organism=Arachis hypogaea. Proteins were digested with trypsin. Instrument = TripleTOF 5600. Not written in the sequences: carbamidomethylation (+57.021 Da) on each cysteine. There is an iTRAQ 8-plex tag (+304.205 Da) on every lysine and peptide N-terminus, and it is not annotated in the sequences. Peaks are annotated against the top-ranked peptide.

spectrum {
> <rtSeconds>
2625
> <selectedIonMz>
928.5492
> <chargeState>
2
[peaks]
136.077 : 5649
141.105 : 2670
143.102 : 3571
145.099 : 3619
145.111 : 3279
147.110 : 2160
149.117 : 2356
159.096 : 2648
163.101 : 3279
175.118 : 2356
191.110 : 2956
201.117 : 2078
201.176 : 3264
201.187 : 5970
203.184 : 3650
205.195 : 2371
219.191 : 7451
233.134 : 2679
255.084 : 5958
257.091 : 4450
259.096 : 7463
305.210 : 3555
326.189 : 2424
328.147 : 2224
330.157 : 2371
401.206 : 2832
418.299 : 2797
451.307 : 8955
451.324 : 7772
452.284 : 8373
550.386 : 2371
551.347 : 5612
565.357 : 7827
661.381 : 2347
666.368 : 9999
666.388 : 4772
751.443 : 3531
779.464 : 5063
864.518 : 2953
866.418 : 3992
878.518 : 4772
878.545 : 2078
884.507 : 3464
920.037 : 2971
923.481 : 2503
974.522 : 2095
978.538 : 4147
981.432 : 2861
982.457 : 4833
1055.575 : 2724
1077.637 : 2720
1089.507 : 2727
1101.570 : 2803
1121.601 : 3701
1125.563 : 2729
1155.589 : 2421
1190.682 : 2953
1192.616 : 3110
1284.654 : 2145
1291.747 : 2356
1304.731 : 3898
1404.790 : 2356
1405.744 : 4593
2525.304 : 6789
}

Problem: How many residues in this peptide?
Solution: The peptide is 11 residues long.

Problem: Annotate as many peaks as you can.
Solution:
intact tag 305.210
y1 451.324
b1 452.284
b2 551.347
y2 565.357
b3 666.368
b4 779.464
y5 864.518
b5 878.518
p-17^2 920.037
y6 978.538
y7 1077.637
b7 1121.601
y8 1190.682
y10 1404.790
b10 1405.744

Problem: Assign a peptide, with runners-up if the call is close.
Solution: FVDLVNEAVNK
Probability: 99%

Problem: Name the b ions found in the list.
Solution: b1, b2, b3, b4, b5, b7 and b10.